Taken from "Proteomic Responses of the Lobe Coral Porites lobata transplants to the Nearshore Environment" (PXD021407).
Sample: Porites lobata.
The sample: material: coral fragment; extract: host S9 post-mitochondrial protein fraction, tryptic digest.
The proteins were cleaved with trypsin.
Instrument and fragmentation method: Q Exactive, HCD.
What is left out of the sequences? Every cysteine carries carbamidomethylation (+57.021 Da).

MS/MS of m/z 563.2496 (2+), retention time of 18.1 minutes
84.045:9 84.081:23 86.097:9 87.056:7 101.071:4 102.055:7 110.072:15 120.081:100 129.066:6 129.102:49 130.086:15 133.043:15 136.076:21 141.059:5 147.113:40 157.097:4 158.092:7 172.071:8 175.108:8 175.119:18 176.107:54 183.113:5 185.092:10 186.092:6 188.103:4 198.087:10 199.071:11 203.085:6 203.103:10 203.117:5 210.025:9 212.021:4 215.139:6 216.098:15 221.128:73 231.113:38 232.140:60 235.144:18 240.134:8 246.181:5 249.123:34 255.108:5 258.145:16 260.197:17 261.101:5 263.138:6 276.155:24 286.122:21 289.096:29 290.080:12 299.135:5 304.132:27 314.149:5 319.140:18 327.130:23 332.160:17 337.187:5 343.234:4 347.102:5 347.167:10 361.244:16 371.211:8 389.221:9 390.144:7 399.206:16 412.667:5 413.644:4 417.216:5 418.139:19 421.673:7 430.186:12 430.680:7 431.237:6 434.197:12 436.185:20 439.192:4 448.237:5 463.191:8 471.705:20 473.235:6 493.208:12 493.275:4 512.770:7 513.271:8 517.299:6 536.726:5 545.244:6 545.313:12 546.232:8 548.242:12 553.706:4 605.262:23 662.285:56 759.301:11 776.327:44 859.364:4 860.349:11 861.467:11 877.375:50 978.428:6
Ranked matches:
- FTTNGGNSDGR (0.99)
Modifications: none
Elemental formula: C44H68N16O19
Theoretical neutral mass: 1124.4847 Da
Share of listed intensity explained: 45%
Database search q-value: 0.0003
Source protein: Sushi, von Willebrand factor type A, EGF and pentraxin domain-containing protein 1-like (PLOB_00031171, A0ABN8MY99)
Protein positions: 1916-1926
Precursor neutral mass: 1124.485 Da
Order taken from the database: none
Fragment ions: 87.056 imm N, 120.081 imm F, 158.092 y1-NH3, 172.071 int NG, 175.108 int TT-CO, 175.119 y1, 185.092 int TT-H2O, 188.103 int TN-CO, 198.087 int TN-H2O, 203.103 int TT, 216.098 int TN, 221.128 a2, 231.113 b2-H2O, 232.140 y2, 249.123 b2, 332.160 b3-H2O, 347.167 y3, 430.186 y9-H2O++, 430.680 y9-NH3++, 434.197 y4, 439.192 y9++, 548.242 y5, 605.262 y6, 662.285 y7, 759.301 y8-NH3, 776.327 y8, 859.364 y9-H2O, 860.349 y9-NH3, 877.375 y9, 978.428 y10